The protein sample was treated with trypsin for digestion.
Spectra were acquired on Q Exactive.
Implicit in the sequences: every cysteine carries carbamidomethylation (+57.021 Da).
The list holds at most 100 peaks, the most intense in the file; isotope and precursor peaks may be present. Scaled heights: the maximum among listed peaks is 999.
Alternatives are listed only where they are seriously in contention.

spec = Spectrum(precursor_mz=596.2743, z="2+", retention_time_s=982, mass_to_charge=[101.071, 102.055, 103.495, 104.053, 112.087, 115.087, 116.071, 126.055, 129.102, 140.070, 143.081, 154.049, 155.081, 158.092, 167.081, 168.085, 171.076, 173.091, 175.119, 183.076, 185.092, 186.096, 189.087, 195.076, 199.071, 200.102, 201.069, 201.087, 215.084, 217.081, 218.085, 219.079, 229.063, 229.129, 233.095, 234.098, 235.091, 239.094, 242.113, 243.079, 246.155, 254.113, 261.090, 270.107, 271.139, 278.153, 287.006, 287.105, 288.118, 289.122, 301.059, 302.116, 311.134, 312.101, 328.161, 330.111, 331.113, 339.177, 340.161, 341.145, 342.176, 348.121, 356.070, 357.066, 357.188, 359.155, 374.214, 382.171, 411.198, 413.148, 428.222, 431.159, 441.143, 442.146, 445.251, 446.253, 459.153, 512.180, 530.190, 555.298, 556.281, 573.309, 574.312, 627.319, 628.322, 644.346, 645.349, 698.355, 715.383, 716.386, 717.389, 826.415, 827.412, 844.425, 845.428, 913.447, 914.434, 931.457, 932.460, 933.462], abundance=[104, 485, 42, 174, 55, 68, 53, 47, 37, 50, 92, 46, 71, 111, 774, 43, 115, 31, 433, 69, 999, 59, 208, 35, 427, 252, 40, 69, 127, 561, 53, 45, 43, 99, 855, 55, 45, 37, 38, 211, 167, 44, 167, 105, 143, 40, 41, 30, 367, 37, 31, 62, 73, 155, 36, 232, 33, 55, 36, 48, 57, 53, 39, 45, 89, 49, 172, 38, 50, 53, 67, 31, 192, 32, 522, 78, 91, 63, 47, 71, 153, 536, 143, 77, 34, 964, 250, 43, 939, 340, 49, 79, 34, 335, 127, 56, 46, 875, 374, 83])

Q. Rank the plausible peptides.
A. {"EMSEAAQAQAR": "99%"}

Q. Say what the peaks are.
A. 644.346 y6, 715.383 y7, 931.457 y9, 233.095 a2, 217.081 internal SE, 573.309 y5, 445.251 y4, 102.055 a1, 175.119 y1, 199.071 internal SE-H2O, 932.460 y9 M+1, 288.118 internal SEA, 716.386 y7 M+1, 844.425 y8, 200.102 internal AQ, 645.349 y6 M+1, 330.111 b3-H2O, 243.079 b2-H2O, 189.087 internal SE-CO, 104.053 imm(M), 374.214 y3, 246.155 y2, 261.090 b2, 556.281 y5-NH3, 574.312 y5 M+1, 271.139 internal AAQ, 845.428 y8 M+1, 158.092 y1-NH3, 270.107 internal SEA-H2O, 101.071 imm(Q), 229.129 y2-NH3, 143.081 internal AA, 459.153 b4-H2O, 357.188 y3-NH3, 933.462 y9 M+2, 826.415 y8-H2O, 446.253 y4 M+1, 627.319 y6-NH3, 201.087 internal EA, 183.076 internal EA-H2O, 115.087 internal AA-CO, 428.222 y4-NH3, 342.176 internal AAQA, 913.447 y9-H2O, 234.098 a2 M+1, 112.087 imm(R-NH3), 348.121 b3, 218.085 internal SE M+1, 717.389 y7 M+2, 359.155 internal SEAA, 530.190 b5-H2O, 914.434 y9-NH3, 219.079 internal MS, 698.355 y7-NH3, 201.069 internal MS-H2O, 289.122 internal SEA M+1, 328.161 internal QAQ, 628.322 y6-NH3 M+1, 827.412 y8-H2O M+1, 331.113 b3-H2O M+1, 173.091 internal EA-CO

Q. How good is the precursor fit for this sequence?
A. Against the calculated m/z of 596.2748, the error is -0.8 ppm.

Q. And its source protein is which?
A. Cartilage intermediate layer protein 2 (CILP2, Q8IUL8), residues 1132 to 1142.